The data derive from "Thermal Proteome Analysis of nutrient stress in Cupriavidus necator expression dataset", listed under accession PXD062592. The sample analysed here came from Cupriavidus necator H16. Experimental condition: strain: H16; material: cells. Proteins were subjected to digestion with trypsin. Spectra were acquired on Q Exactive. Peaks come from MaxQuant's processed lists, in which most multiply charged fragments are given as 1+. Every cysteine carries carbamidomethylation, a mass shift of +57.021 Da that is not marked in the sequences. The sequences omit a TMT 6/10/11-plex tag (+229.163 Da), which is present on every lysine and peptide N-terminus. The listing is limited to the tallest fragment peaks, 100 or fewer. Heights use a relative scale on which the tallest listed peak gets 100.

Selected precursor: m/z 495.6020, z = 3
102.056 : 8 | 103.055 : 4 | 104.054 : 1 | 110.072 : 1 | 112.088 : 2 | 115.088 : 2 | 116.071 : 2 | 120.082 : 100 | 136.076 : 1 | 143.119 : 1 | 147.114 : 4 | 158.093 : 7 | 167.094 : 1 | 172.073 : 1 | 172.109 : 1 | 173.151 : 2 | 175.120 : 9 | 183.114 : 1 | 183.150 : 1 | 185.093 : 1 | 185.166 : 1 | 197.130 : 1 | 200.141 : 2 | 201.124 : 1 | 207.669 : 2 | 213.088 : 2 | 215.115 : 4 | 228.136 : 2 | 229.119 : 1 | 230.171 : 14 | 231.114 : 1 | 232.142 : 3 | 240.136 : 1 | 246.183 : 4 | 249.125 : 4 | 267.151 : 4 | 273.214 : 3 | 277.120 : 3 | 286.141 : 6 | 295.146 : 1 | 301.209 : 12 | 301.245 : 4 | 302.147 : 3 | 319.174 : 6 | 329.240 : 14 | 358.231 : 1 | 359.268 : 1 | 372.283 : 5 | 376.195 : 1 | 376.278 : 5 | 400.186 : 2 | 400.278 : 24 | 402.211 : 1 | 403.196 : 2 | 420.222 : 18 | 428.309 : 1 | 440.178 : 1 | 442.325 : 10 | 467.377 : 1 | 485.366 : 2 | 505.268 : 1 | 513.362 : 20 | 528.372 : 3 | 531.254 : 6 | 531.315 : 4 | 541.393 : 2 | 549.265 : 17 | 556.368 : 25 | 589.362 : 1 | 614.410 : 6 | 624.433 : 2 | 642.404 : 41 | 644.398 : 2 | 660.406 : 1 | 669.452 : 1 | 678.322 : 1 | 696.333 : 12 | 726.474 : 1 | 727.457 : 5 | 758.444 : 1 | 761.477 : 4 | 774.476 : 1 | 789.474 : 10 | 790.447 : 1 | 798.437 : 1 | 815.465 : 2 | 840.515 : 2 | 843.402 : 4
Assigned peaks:
175.120 → y1
232.142 → y2
319.174 → y3
420.222 → y4
549.265 → y5
696.333 → y6
843.402 → y7
301.209 → b1
400.278 → b2
513.362 → b3
642.404 → b4
789.474 → b5
158.093 → y1-17
215.115 → y2-17
302.147 → y3-17
402.211 → y4-18
403.196 → y4-17
531.254 → y5-18
678.322 → y6-18
273.214 → a1
372.283 → a2
485.366 → a3
614.410 → a4
761.477 → a5
249.125 → int(EF-28)
267.151 → int(FF-28)
277.120 → int(EF)
295.146 → int(FF)
102.056 → Imm-E
112.088 → Imm-R-17
120.082 → Imm-F
230.171 → tag ion
Putative peptide: AVLEFFETSGR (0.99)
Precursor mass error: -2.2 ppm; Bonds covered: 10 of 10; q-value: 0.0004; Source protein: Predicted nucleoside-diphosphate-sugar epimerase (H16_B1406, Q0K1C9); Residues: 67-77; Organism: Cupriavidus necator; Residues whose order the peaks leave open: none